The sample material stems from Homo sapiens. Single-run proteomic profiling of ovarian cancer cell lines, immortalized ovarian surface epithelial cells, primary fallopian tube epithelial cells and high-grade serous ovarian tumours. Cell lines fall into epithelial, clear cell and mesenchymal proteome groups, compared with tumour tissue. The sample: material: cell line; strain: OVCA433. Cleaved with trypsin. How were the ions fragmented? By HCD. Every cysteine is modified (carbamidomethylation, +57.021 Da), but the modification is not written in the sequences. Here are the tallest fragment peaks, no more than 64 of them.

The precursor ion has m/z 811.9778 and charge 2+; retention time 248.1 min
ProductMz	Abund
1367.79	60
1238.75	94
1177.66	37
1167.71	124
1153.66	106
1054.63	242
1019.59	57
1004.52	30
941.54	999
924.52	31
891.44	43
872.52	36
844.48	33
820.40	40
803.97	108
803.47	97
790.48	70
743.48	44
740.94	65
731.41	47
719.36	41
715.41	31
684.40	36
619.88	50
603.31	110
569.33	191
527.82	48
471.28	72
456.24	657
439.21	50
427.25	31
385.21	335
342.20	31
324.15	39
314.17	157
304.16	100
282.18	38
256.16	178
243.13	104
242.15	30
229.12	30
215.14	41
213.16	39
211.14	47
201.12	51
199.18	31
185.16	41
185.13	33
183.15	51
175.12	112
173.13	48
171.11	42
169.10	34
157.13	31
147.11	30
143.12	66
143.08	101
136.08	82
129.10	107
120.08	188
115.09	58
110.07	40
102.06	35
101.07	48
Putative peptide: [Carbamyl]-VLEALLPLKGLEER
Est. probability: 99%
Mods: carbamylation on the N-terminus | Molecular formula: C73H127N19O22 | Calculated monoisotopic mass: 1621.9403 Da
Ion assignments:
175.12: y1
304.16: y2
603.31: y5
731.41: y6
844.48: y7
941.54: y8
471.28: y8++
1054.63: y9
527.82: y9++
1167.71: y10
1238.75: y11
619.88: y11++
1367.79: y12
684.40: y12++
740.94: y13++
143.08: b1
256.16: b2
385.21: b3
456.24: b4
569.33: b5
924.52: y8-NH3
115.09: a1
803.47: p-NH3++
143.12: GL-CO internal
157.13: AL-CO internal
171.11: GL internal
183.15: LP-CO internal
185.13: AL internal
211.14: LP internal
215.14: LE-CO internal
243.13: LE internal
314.17: LEA internal
427.25: LEAL internal
102.06: imm E
803.97: p-NH3++ 13C